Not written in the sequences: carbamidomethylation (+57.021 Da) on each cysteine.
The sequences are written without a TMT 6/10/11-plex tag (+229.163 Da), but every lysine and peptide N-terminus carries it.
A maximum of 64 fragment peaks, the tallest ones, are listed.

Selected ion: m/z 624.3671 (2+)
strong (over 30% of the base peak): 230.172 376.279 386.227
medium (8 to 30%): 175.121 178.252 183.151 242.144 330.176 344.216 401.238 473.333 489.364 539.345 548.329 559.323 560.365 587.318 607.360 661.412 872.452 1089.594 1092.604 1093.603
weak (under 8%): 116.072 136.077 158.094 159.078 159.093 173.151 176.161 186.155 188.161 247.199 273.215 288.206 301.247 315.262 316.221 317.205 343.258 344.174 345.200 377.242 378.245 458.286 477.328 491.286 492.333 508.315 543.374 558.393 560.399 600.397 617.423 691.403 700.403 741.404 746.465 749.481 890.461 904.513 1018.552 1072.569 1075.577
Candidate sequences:
1) NGWLGDK - good
Mods: only the fixed ones
Share of listed intensity explained: 42%
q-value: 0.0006
Organism: Desulfitobacterium hafniense
Peak annotations:
230.172: whole tag
376.279: y1
344.216: b1
587.318: b3
548.329: y3
559.323: a3
872.452: b6
401.238: b2
661.412: y4
700.403: b4
316.221: a1
904.513: y6
159.093: Imm-W

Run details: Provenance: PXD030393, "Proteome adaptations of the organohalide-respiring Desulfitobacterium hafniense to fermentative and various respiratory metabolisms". Sample species: Desulfitobacterium hafniense DCB-2. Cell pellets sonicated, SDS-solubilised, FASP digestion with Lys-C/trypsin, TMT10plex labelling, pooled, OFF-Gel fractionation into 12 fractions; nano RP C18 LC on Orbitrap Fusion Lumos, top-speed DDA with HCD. Conditions of this sample: strain: DCB-2; material: cells; extract: OFF-Gel peptide fraction; fraction: 07. Digestion was done with trypsin. Instrument: Orbitrap Fusion Lumos (fragmentation by HCD).